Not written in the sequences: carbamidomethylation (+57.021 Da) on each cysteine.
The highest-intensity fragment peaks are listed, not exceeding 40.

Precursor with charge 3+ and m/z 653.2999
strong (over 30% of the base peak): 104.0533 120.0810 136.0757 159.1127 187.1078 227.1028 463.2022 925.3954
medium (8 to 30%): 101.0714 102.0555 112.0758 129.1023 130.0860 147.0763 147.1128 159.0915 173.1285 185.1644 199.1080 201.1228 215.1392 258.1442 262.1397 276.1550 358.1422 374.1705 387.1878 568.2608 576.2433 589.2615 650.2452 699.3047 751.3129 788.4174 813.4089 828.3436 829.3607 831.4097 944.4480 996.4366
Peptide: SVIGTPEFMAPEMYEEK (90%)
Elemental formula: C87H132N18O29S2
Theoretical neutral mass: 1956.8849 Da
Precursor error: -3.6 ppm
Share of listed intensity explained: 82%
Cleavages seen: 8 of 16
Observed mass: 1956.878 Da
Residues the ladder does not order: S1-V2, I3-M9, Y14-E15
Marked peaks: imm. E at 102.0555 | imm. M at 104.0533 | imm. F at 120.0810 | y_1-H2O at 129.1023 | y_1-NH3 at 130.0860 | imm. Y at 136.0757 | y_1 at 147.1128 | a_2 at 159.1127 | b_2 at 187.1078 | int(TP) at 199.1080 | int(PE) at 227.1028 | y_2-H2O at 258.1442 | y_2 at 276.1550 | int(PEM) at 358.1422 | int(PEF) at 374.1705 | y_3-H2O at 387.1878 | y_7++ at 463.2022 | y_4 at 568.2608 | int(PEMYE) at 650.2452 | y_5 at 699.3047 | b_8-H2O at 813.4089 | y_6 at 828.3436 | y_7 at 925.3954 | b_9-H2O at 944.4480 | y_8 at 996.4366

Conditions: The biological material was derived from Homo sapiens. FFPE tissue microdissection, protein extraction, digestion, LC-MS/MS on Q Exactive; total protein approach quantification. Experimental condition: material: colorectal tissue, microdissected cells (FFPE); clinical group: cancer. The enzyme used for digestion was trypsin. Fragmentation type: HCD.